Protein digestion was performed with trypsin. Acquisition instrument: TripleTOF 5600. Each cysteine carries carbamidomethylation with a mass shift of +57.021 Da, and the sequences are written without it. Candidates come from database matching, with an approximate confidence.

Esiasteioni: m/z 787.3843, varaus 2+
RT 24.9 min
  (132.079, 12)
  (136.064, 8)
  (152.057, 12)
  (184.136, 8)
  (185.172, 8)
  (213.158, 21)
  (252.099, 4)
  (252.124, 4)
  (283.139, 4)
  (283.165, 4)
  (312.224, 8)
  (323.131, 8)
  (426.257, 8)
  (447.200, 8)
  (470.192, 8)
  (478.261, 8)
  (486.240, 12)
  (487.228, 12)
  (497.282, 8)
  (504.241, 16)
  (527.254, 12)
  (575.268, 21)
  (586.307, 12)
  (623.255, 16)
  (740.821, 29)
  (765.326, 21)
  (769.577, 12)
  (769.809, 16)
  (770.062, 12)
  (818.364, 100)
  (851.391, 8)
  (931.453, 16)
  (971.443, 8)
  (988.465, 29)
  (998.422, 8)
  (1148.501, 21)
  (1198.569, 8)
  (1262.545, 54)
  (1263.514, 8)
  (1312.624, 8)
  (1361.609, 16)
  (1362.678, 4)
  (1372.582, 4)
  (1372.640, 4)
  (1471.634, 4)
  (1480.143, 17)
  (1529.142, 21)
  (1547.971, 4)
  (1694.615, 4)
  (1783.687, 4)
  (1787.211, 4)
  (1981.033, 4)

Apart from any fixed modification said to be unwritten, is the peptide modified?
No, nothing to report.

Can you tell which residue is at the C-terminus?
K, that is, lysine.

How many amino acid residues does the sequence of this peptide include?
15 residues.

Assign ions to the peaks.
m/z 504.241: y4
m/z 575.268: y5 +A
m/z 818.364: y8 +GDA
m/z 931.453: y9 +I
m/z 988.465: y10 +G
m/z 1148.501: y11 +C
m/z 1262.545: y12 +N
m/z 1361.609: y13 +V
m/z 213.158: b2 +IV
m/z 312.224: b3 +V
m/z 586.307: b5 +NC
m/z 1198.569: b12
m/z 1312.624: b13 +N
m/z 486.240: y4-H2O
m/z 971.443: y10-NH3
m/z 623.255: y12-NH3++

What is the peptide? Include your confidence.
{"IVVNCGIGDAAQNDK": "99%"}

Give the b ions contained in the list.
b2, b3, b5, b12 and b13.

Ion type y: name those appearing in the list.
y4, y5, y8, y9, y10, y11, y12 and y13.

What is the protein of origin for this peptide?
Large ribosomal subunit protein uL5c (RPL5, O04603), residues 89 to 103.

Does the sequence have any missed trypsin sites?
None present.